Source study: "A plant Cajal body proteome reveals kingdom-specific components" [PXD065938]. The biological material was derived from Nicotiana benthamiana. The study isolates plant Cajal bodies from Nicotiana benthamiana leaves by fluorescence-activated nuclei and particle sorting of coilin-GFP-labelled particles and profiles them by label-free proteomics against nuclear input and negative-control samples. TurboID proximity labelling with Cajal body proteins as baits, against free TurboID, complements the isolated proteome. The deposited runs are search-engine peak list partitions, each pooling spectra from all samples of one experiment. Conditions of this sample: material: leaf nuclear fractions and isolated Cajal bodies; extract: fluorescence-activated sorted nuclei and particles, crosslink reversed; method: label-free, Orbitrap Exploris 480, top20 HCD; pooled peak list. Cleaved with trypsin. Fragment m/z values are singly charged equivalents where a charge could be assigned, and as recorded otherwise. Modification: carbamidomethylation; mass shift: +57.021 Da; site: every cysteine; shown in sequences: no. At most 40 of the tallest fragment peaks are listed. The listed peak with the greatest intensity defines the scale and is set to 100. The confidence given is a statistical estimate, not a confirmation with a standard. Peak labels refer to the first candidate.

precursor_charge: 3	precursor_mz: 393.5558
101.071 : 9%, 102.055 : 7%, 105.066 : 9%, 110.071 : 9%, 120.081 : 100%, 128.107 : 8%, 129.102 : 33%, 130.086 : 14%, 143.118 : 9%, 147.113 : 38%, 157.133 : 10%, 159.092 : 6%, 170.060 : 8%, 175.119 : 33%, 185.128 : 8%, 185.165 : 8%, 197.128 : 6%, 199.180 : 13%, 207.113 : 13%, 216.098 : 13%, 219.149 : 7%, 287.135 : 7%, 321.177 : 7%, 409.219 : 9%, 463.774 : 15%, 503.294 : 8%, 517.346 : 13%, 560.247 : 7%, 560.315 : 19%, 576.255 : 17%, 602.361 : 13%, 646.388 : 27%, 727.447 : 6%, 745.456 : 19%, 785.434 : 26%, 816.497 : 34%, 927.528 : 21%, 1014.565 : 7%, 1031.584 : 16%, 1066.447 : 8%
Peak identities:
y(1) +R	175.12
y(4) +TLK	517.35
y(5) +E	646.39
y(6) +V	745.46
y(7) +A	816.50
y(9) +SQ	1031.58
y(6)-H2O	727.45
y(8)-NH3	927.53
y(8)-H2O++	463.77
y(9)-NH3	1014.57
a(2)	207.11
internal SQ	216.10
internal SQA	287.14
immonium Q	101.07
immonium E	102.06
immonium F	120.08
Candidates, best first:
1. FSQAVETLKR (confidence 99%)
Calculated monoisotopic mass: 1177.6455 Da
Share of listed intensity explained: 53%
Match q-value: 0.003
Protein match: Structural maintenance of chromosomes protein (LOC104217828, A0A1U7VNC6)
Order not shown by the fragments: S2-Q3, T7-K9